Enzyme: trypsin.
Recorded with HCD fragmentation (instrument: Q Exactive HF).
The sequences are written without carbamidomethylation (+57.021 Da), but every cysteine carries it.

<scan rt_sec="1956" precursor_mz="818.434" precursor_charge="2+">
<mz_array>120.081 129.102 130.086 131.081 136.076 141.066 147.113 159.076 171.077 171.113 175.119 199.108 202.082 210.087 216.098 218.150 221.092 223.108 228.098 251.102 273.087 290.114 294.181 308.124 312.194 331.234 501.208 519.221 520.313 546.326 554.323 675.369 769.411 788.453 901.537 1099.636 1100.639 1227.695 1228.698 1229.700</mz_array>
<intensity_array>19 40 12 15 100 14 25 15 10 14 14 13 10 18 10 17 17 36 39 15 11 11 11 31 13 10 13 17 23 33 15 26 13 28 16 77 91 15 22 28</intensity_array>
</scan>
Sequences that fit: {"GTSYGAPTLLESQLAK": "99%"}
Matched intensity: 86%; Backbone bonds with an ion: 10 of 15; Stretches of unproven order: G1-T2, S3-Y4, G5-A6, P7-T8, S12-Q13
Fragment matches: 147.113 (y1 +K), 218.150 (y2 +A), 331.234 (y3 +L), 546.326 (y5 +SQ), 675.369 (y6 +E), 788.453 (y7 +L), 901.537 (y8 +L), 1099.636 (y10 +PT), 1227.695 (y12 +GA), 159.076 (b2 +GT), 129.102 (y1-H2O), 130.086 (y1-NH3), 141.066 (b2-H2O), 228.098 (b3-H2O), 519.221 (b6-H2O), 131.081 (a2), 171.113 (int. PT-CO), 199.108 (int. PT), 216.098 (int. SQ), 221.092 (int. YG), 223.108 (int. SY-CO), 251.102 (int. SY), 290.114 (int. SYG-H2O), 294.181 (int. PTL-H2O), 308.124 (int. SYG), 312.194 (int. PTL), 554.323 (int. PTLLE), 136.076 (imm. Y), 1100.639 (y10 13C), 1228.698 (y12 13C), 1229.700 (y12 13C2)